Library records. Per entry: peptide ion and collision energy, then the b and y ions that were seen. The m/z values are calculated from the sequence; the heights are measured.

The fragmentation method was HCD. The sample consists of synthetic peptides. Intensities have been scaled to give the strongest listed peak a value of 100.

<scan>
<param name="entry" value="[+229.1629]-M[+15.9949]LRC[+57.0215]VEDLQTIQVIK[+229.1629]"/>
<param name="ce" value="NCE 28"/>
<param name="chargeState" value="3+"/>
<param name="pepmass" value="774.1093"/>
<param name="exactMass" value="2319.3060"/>
<mzs>245.184 294.718 323.699 358.747 376.276 415.289 465.813 489.360 517.770 529.842 575.283 588.428 631.825 695.855 716.487 746.378 802.921 829.571 866.950 916.484 930.619 1058.677 1149.559 1171.761 1390.702</mzs>
<intensities>3 2 2 7 80 4 3 100 7 3 64 64 11 43 92 77 41 25 48 27 18 4 4 11 4</intensities>
<ann>"y2^2" "y3^2" "b3^2" "y4^2" "y1" "y5^2" "y6^2" "y2" "b6^2" "y7^2" "b7^2" "y3" "b8^2" "b9^2" "y4" "b10^2" "b11^2" "y5" "b12^2" "b13^2" "y6" "y7" "b7" "y8" "b9"</ann>
</scan>

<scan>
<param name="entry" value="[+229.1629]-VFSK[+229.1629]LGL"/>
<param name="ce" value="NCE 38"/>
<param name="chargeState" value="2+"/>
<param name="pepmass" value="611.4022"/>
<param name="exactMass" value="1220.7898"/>
<mzs>329.239 330.236 460.802 476.307 517.344 545.855 563.339 659.465 746.497 893.566</mzs>
<intensities>100 12 61 34 48 40 19 16 38 82</intensities>
<ann>"b1" "y4^2" "b4^2" "b2" "b5^2" "b6^2" "b3" "y4" "y5" "y6"</ann>
</scan>

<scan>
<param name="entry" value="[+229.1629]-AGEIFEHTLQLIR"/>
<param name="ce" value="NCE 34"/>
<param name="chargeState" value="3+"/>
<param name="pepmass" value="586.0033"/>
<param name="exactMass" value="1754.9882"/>
<mzs>120.081 175.119 288.203 301.207 358.229 401.287 440.772 487.271 505.293 507.266 529.346 557.790 578.827 600.355 614.332 635.369 642.430 678.361 728.401 734.904 743.477 747.424 791.446 876.466 880.536 1009.579 1156.647</mzs>
<intensities>44 29 6 4 4 13 46 58 6 54 29 35 6 85 8 6 65 25 4 10 100 50 4 87 40 15 4</intensities>
<ann>"imm F" "y1" "y2" "b1" "b2" "y3" "y7^2" "b3" "y8^2" "b7^2" "y4" "b8^2" "y9^2" "b4" "b9^2" "y10^2" "y5" "b10^2" "y12^2" "b11^2" "y6" "b5" "b12^2" "b6" "y7" "y8" "y9"</ann>
</scan>

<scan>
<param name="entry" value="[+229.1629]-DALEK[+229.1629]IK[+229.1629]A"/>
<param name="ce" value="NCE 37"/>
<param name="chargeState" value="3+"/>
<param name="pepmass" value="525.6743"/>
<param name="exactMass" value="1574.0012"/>
<mzs>345.197 416.234 447.313 459.331 508.313 523.852 529.318 560.397 564.855 580.394 615.913 658.361</mzs>
<intensities>69 26 45 50 35 24 22 24 30 27 100 33</intensities>
<ann>"b1" "b2" "y2" "y4^2" "b5^2" "y5^2" "b3" "y3" "b6^2" "y6^2" "y7^2" "b4"</ann>
</scan>

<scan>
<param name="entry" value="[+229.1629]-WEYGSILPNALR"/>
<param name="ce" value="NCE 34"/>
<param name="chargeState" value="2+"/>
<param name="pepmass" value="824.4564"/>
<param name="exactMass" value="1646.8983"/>
<mzs>175.119 288.203 342.214 359.240 416.250 545.292 570.336 683.420 708.355 765.377 796.504 852.409 883.536 940.557 965.493 1078.577 1103.621 1232.663 1289.673 1360.710 1473.794</mzs>
<intensities>69 7 5 7 66 84 44 28 25 12 10 50 12 50 74 100 82 80 9 12 20</intensities>
<ann>"y1" "y2" "y6^2" "y3" "b1" "b2" "y5" "y6" "b3" "b4" "y7" "b5" "y8" "y9" "b6" "b7" "y10" "y11" "b9" "b10" "b11"</ann>
</scan>

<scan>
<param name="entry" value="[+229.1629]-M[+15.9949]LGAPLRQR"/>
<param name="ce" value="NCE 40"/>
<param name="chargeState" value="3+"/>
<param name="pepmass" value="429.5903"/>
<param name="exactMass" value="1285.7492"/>
<mzs>175.119 230.143 286.685 303.178 335.211 370.730 377.206 399.241 455.783 459.279 490.290 547.311 556.826 572.363 618.348 669.415 740.453 797.474 910.558</mzs>
<intensities>100 4 3 34 39 20 30 85 48 5 9 18 1 6 10 20 3 14 10</intensities>
<ann>"y1" "y3^2" "y4^2" "y2" "y5^2" "y6^2" "b1" "y7^2" "y8^2" "y3" "b2" "b3" "b8^2" "y4" "b4" "y5" "y6" "y7" "y8"</ann>
</scan>

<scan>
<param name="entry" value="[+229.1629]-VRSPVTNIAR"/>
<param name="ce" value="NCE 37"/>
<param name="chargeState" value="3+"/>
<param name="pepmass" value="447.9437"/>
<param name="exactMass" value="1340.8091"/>
<mzs>175.119 243.174 246.156 286.690 329.239 335.216 359.240 384.750 435.274 473.283 485.340 492.295 507.296 548.837 574.331 584.356 673.399 768.493 770.452 857.484 869.541 983.584</mzs>
<intensities>77 48 16 9 11 2 11 10 17 31 3 100 5 15 97 14 23 3 50 25 7 31</intensities>
<ann>"y1" "b2^2" "y2" "b3^2" "b1" "b4^2" "y3" "b5^2" "b6^2" "y4" "b2" "b7^2" "y9^2" "b8^2" "y5" "b9^2" "y6" "b5" "y7" "y8" "b6" "b7"</ann>
</scan>

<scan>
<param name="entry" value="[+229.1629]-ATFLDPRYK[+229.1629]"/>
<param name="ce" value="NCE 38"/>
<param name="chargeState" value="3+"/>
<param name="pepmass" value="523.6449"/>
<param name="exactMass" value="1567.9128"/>
<mzs>301.207 348.224 376.276 396.750 402.255 539.339 549.323 662.407 777.434</mzs>
<intensities>4 1 2 100 3 5 3 2 19</intensities>
<ann>"b1" "y3^2" "y1" "y4^2" "b2" "y2" "b3" "b4" "b5"</ann>
</scan>

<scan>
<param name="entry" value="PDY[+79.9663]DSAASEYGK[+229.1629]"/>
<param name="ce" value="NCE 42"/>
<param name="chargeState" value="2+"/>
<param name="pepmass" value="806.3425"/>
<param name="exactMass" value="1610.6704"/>
<mzs>213.087 376.276 433.297 456.117 571.144 596.361 725.403 812.435 883.472 954.509 1041.541</mzs>
<intensities>97 68 100 47 72 62 23 45 34 15 14</intensities>
<ann>"b2" "y1" "y2" "b3" "b4" "y3" "y4" "y5" "y6" "y7" "y8"</ann>
</scan>

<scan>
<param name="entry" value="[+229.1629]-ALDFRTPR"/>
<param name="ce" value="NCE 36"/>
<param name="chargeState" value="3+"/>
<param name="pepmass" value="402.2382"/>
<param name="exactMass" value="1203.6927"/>
<mzs>175.119 272.172 301.207 373.219 414.291 416.748 452.754 467.271 529.318 676.387</mzs>
<intensities>25 20 39 24 27 5 2 2 100 3</intensities>
<ann>"y1" "y2" "b1" "y3" "b2" "b5^2" "y7^2" "b6^2" "b3" "b4"</ann>
</scan>

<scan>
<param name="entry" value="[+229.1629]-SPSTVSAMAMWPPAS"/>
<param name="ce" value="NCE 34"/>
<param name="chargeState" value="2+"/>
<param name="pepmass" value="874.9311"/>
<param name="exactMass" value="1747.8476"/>
<mzs>274.140 317.202 371.193 501.287 557.272 602.335 701.403 788.435 859.472 990.513 1061.550 1192.590 1378.670</mzs>
<intensities>21 4 100 1 2 3 7 4 12 11 27 37 9</intensities>
<ann>"y3" "b1" "y4" "b3" "y5" "b4" "b5" "b6" "b7" "b8" "b9" "b10" "b11"</ann>
</scan>

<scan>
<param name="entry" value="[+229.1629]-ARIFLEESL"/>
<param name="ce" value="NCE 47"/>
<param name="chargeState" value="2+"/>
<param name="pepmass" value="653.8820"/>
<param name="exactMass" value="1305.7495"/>
<mzs>132.102 219.134 301.207 359.234 415.776 457.308 480.297 544.819 570.393 588.335 717.461 830.545 959.588 1088.630</mzs>
<intensities>100 77 35 53 30 37 72 19 9 5 21 12 19 5</intensities>
<ann>"y1" "y2" "b1" "b4^2" "b5^2" "b2" "b6^2" "b7^2" "b3" "b8^2" "b4" "b5" "b6" "b7"</ann>
</scan>

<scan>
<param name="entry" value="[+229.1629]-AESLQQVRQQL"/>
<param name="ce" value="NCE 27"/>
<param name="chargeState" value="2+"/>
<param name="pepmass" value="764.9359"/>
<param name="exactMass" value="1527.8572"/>
<mzs>301.207 388.219 430.250 517.282 544.320 571.330 630.366 635.359 643.389 699.389 758.425 771.447 886.483 899.506 985.552 1012.590 1099.622 1228.664</mzs>
<intensities>37 12 63 21 33 48 25 37 19 100 37 19 21 17 31 13 44 19</intensities>
<ann>"b1" "y3" "b2" "b3" "y4" "b8^2" "b4" "b9^2" "y5" "b10^2" "b5" "y6" "b6" "y7" "b7" "y8" "y9" "y10"</ann>
</scan>